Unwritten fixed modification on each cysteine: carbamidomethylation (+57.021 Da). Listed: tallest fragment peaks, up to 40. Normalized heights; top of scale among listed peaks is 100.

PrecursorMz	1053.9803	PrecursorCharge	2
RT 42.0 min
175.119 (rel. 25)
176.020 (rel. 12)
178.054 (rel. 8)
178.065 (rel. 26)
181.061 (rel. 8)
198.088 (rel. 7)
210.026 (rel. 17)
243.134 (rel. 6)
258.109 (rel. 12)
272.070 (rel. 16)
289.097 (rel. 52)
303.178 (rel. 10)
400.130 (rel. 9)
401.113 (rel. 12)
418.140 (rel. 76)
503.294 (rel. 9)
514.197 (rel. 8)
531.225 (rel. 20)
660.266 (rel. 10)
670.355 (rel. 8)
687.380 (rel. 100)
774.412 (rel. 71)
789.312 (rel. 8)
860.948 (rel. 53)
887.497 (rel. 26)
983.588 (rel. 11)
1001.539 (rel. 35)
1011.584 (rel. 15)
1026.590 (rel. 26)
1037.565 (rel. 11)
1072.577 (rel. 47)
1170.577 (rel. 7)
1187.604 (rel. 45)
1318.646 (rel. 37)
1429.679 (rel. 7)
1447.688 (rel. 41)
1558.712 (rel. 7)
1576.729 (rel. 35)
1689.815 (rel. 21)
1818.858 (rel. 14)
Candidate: CQELEEMDANLSPSSLQR
Match probability: 99%
Other contenders: none close
Mods: only the fixed ones
Theoretical neutral mass: 2105.9358 Da
Matched intensity: 80%
Protein match: Uncharacterized protein (NITINOP_0868, A0A0S4KN20)
Residues: 51-68
Residues the ladder does not order: C1-Q2, P13-S14, S15-L16
Peaks accounted for:
- y6, 687.38
- b3, 418.14
- y7, 774.41
- b2, 289.10
- y10, 1072.58
- y11, 1187.60
- y13, 1447.69
- y12, 1318.65
- y14, 1576.73
- y9, 1001.54
- y8, 887.50
- y1, 175.12
- y15, 1689.82
- b4, 531.23
- b2-17, 272.07
- y16, 1818.86
- b3-17, 401.11
- QE internal, 258.11
- b5, 660.27
- y2, 303.18
- b3-18, 400.13
- y4, 503.29
- b4-17, 514.20
- y6-17, 670.36
- b6, 789.31
- y13-18, 1429.68
- y14-18, 1558.71
- y11-17, 1170.58
- EL internal, 243.13

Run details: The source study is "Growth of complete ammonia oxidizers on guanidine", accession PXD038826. Sample source (organism): Candidatus Nitrospira inopinata. The peptides result from digestion with trypsin. How were the spectra acquired? On Q Exactive HF, using HCD.